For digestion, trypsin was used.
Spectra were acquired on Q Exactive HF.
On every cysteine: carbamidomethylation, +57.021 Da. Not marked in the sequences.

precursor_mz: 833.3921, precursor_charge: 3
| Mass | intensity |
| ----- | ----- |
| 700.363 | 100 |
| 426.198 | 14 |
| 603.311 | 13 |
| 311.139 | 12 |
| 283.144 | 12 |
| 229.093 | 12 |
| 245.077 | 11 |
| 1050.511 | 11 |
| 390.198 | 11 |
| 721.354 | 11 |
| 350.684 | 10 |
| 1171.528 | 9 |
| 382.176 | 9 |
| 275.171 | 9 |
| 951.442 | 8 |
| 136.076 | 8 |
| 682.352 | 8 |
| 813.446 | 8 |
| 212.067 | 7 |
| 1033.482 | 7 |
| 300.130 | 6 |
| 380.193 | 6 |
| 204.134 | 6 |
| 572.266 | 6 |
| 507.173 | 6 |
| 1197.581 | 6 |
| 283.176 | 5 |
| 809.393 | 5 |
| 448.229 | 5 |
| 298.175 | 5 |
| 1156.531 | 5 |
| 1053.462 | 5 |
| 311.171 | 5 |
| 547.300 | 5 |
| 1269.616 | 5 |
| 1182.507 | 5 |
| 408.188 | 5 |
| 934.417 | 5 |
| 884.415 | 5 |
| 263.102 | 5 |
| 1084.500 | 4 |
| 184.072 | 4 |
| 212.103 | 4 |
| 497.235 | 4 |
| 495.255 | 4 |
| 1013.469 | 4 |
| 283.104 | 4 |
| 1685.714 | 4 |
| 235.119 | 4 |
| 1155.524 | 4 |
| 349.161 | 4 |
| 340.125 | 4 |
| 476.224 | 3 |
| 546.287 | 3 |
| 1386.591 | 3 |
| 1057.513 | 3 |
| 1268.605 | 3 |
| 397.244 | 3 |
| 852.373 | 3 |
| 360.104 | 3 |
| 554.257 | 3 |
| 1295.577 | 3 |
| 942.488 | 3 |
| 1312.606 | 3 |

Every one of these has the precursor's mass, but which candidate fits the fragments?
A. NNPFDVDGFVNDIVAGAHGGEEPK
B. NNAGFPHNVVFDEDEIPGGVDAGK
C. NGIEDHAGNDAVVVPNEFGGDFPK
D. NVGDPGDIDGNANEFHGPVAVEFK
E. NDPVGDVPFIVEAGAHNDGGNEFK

B

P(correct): 99%
Ions assigned:
y2	204.13
b2-NH3	212.07
internal-PGG	212.10
b2	229.09
internal-PH	235.12
internal-DE	245.08
internal-FD	263.10
y3	275.17
b3-NH3	283.10
b3	300.13
internal-PGGV	311.17
b4-NH3	340.13
internal-PHN	349.16
y8 2+	350.68
internal-DED	360.10
y4	390.20
internal-PGGVD	426.20
internal-PHNV	448.23
b9 2+	476.22
internal-PGGVDA	497.24
internal-FDED	507.17
y6	546.29
internal-PHNVV	547.30
y7	603.31
y8-H2O	682.35
y8	700.36
y9	813.45
b8	852.37
b9-NH3	934.42
y10	942.49
b9	951.44
b10-NH3	1033.48
b10	1050.51
y11	1057.51
b11	1197.58
b12-NH3	1295.58
b12	1312.61
b15	1685.71